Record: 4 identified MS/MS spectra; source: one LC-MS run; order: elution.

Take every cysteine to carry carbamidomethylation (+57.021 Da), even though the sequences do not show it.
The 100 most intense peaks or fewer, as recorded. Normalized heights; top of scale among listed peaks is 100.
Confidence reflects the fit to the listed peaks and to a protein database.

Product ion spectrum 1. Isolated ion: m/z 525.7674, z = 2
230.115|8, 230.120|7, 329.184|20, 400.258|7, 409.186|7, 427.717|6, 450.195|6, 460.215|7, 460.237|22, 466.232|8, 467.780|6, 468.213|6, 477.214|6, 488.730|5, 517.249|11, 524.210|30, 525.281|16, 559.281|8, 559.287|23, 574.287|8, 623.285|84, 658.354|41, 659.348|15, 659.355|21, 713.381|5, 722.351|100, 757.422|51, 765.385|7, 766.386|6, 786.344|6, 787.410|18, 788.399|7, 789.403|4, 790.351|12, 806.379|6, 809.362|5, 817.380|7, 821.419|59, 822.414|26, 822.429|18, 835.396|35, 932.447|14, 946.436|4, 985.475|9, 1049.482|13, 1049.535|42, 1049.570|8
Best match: TQVVVDSM(ox)R - 0.95
Molecular formula: C42H75N13O16S
Error: +2.6 ppm
What each peak is:
722.351  y6
623.285  y5
821.419  y7
757.422  y7-CH4SO
658.354  y6-CH4SO
559.287  y5-CH4SO
659.355  y6-CH4SO isotope
329.184  b3
822.429  y7 isotope
932.447  y8-NH3
517.249  p-NH3++
466.232  y8-H2O++
230.115  b2
409.186  y3
460.215  y4-CH4SO

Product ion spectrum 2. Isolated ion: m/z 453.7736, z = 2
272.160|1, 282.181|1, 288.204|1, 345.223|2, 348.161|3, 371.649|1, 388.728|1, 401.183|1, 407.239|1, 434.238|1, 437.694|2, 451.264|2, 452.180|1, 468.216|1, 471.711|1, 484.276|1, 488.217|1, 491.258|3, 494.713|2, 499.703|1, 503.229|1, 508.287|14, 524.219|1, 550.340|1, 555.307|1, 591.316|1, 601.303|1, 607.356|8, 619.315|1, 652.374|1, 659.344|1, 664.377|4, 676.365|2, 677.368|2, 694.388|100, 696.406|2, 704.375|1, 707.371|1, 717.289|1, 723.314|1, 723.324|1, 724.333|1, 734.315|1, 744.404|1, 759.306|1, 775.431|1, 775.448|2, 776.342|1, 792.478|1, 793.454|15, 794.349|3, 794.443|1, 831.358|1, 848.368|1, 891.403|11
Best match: IVSVYGIR - 0.99
Molecular formula: C42H71N11O11
Error: -0.9 ppm
What each peak is:
694.388  y6
793.454  y7
508.287  y4
607.356  y5
491.258  y4-NH3
345.223  y3
775.448  y7-H2O
282.181  b3-H2O
288.204  y2

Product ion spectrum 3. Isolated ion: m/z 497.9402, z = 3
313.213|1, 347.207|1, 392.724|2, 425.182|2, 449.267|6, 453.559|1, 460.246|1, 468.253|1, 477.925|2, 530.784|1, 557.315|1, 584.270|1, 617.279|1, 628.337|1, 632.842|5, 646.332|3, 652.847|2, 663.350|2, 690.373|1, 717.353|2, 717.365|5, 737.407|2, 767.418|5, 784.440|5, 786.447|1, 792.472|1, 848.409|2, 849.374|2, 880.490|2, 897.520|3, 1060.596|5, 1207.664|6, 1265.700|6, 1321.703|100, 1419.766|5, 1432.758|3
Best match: AVGGFYIGGLPERR - 0.99
Molecular formula: C68H106N20O18
Error: -0.4 ppm
What each peak is:
1321.703  y12
449.267  y8++
1207.664  y10
632.842  y11++
784.440  y7
767.418  y7-NH3
1060.596  y9
897.520  y8
652.847  y12-NH3++
880.490  y8-NH3
425.182  int. GGFY
392.724  y7++
557.315  y4

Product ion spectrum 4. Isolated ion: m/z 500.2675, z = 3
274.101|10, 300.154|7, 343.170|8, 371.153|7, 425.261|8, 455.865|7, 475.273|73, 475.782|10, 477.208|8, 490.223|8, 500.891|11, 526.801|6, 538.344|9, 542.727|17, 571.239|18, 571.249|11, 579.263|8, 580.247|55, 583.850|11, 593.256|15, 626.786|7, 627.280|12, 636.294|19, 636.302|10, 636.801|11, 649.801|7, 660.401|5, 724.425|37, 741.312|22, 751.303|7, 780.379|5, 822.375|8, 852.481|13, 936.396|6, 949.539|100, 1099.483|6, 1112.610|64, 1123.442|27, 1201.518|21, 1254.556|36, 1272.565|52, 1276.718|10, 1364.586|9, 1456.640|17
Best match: SGEIYPQWLHIR - 0.99
Molecular formula: C70H103N19O18
Error: +5.2 ppm
What each peak is:
949.539  y7
475.273  y7++
1112.610  y8
724.425  y5
852.481  y6
274.101  b3
538.344  y4
425.261  y3
300.154  int. GEI

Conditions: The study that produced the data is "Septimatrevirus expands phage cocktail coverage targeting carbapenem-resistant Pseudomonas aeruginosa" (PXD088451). The digestion used trypsin. Spectra were acquired on timsTOF HT.